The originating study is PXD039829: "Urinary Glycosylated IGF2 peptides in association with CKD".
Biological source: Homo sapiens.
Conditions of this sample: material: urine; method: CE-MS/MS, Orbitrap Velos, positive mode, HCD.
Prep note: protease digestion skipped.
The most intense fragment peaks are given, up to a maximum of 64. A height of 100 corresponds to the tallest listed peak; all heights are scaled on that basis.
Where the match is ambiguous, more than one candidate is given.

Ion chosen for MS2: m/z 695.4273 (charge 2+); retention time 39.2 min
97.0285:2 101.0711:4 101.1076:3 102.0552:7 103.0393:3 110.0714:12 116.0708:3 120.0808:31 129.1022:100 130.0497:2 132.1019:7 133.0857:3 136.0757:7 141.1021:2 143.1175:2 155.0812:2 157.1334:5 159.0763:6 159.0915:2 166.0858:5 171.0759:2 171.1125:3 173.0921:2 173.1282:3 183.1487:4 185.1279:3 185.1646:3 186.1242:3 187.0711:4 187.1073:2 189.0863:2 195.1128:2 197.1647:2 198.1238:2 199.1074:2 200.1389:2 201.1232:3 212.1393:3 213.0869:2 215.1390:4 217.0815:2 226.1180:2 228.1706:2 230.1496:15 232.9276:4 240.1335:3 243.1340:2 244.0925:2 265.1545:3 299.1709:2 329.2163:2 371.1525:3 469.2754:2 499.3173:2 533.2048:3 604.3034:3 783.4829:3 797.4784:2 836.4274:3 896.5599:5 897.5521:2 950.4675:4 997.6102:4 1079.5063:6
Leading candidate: KSVLGQLGITKVF (good)
Chemical formula: C65H112N16O17; Backbone bonds with an ion: 5 of 12; Protein's organism: Homo sapiens; Measured neutral mass: 1388.840 Da
Identified fragments:
97.0285 2 unknown
101.0711 4 Q immonium
101.1076 3 a1
102.0552 7 unknown
103.0393 3 unknown
110.0714 12 unknown
116.0708 3 unknown
120.0808 31 F immonium
129.1022 100 unknown
130.0497 2 unknown
132.1019 7 unknown
133.0857 3 unknown
136.0757 7 unknown
141.1021 2 unknown
143.1175 2 unknown
155.0812 2 unknown
157.1334 5 unknown
159.0763 6 unknown
159.0915 2 unknown
166.0858 5 y1
171.0759 2 unknown
171.1125 3 unknown
173.0921 2 unknown
173.1282 3 unknown
183.1487 4 unknown
185.1279 3 unknown
185.1646 3 unknown
186.1242 3 unknown
187.0711 4 unknown
187.1073 2 unknown
189.0863 2 unknown
195.1128 2 unknown
197.1647 2 unknown
198.1238 2 b2-H2O
199.1074 2 b2-NH3
200.1389 2 unknown
201.1232 3 unknown
212.1393 3 unknown
213.0869 2 unknown
215.1390 4 unknown
217.0815 2 unknown
226.1180 2 unknown
228.1706 2 unknown
230.1496 15 unknown
232.9276 4 unknown
240.1335 3 unknown
243.1340 2 unknown
244.0925 2 unknown
265.1545 3 y2
299.1709 2 unknown
329.2163 2 unknown
371.1525 3 unknown
469.2754 2 unknown
499.3173 2 unknown
533.2048 3 unknown
604.3034 3 unknown
783.4829 3 b8
797.4784 2 unknown
836.4274 3 unknown
896.5599 5 b9
897.5521 2 unknown
950.4675 4 unknown
997.6102 4 b10
1079.5063 6 unknown